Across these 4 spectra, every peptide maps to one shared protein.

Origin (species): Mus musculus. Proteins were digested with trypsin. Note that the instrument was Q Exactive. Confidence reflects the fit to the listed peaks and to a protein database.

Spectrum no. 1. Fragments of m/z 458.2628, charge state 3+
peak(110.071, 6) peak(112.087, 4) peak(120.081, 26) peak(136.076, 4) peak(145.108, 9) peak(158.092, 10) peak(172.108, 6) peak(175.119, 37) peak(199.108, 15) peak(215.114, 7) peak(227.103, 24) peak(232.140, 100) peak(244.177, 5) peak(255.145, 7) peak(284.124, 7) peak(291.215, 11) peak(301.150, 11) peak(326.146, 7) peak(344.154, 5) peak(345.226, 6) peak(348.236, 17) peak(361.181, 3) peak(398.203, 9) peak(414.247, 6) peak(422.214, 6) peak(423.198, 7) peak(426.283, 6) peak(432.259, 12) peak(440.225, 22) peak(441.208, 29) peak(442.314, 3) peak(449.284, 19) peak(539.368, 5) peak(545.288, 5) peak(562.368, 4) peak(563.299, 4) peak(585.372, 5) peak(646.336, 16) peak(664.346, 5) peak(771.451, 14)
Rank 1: (+144.10)-VTSMTFLTGK(+144.10) (0.99)
Ions assigned:
mz,ion
291.215,y_1
348.236,y_2
449.284,y_3
562.368,y_4
244.177,b_1
345.226,b_2
432.259,b_3
563.299,b_4
664.346,b_5
414.247,b_3-H2O
545.288,b_4-H2O
646.336,b_5-H2O
120.081,imm. F
145.108,whole tag

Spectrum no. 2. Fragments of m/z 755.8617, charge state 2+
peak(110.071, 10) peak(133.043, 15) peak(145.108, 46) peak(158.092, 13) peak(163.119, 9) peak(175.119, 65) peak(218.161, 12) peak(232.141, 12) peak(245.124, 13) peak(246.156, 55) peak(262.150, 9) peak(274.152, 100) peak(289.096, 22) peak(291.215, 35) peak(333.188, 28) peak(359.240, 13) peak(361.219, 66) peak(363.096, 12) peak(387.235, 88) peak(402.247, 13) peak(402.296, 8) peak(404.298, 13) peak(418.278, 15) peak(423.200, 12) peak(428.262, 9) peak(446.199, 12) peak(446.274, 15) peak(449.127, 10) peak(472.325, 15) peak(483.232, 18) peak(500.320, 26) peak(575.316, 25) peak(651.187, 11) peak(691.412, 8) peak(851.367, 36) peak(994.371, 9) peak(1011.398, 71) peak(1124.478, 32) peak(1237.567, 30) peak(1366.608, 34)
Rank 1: (+144.10)-ELIC(+57.02)GAC(+57.02)SDVSR (0.99)
Ions assigned:
mz,ion
175.119,y_1
262.150,y_2
361.219,y_3
851.367,y_8
1011.398,y_9
1124.478,y_10
1237.567,y_11
274.152,b_1
387.235,b_2
500.320,b_3
158.092,y_1-NH3
245.124,y_2-NH3
994.371,y_9-NH3
246.156,a_1
359.240,a_2
472.325,a_3
289.096,internal-C(+57.02)GA
363.096,internal-C(+57.02)SD
449.127,internal-C(+57.02)GAC(+57.02)
133.043,imm. C(cam)
145.108,whole tag

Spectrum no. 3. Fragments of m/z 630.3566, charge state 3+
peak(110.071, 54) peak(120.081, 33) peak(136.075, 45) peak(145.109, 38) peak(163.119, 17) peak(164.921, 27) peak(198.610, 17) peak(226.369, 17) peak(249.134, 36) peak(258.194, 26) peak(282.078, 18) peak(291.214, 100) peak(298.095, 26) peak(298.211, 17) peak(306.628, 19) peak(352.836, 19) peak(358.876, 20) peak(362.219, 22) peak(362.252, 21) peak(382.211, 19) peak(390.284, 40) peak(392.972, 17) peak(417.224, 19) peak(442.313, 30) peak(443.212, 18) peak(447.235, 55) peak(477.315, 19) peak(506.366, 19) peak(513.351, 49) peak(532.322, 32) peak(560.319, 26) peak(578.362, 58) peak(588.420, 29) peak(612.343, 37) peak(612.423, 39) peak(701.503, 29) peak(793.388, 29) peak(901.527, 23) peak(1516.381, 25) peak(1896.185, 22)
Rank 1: (+144.10)-LLAAVMSALC(+57.02)HTSVK(+144.10) (0.99)
Ions assigned:
mz,ion
291.214,y_1
390.284,y_2
477.315,y_3
578.362,y_4
258.194,b_1
442.313,b_3
513.351,b_4
612.423,b_5
901.527,b_8
110.071,imm. H
145.109,whole tag

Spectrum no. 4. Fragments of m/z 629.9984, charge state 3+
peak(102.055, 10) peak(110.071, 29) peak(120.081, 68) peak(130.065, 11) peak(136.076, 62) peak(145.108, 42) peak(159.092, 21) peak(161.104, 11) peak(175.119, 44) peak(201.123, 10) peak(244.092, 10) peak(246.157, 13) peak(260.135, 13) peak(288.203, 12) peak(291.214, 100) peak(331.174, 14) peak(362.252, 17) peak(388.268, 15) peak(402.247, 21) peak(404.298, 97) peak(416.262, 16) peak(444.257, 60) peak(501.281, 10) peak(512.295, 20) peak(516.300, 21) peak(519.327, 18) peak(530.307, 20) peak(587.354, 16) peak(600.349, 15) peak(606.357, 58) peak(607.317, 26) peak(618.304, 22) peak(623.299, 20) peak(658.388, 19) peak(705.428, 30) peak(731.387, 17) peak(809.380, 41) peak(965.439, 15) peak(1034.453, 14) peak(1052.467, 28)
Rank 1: (+144.10)-DAIYSDSSSLVSDLK(+144.10) (0.99)
Ions assigned:
mz,ion
291.214,y_1
404.298,y_2
519.327,y_3
606.357,y_4
705.428,y_5
260.135,b_1
331.174,b_2
444.257,b_3
607.317,b_4
809.380,b_6
965.439,b_8-H2O
1052.467,b_9-H2O
416.262,a_3
201.123,internal-SL
136.076,imm. Y
145.108,whole tag

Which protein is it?
E3 ubiquitin-protein ligase MYCBP2 (Mycbp2, Q7TPH6).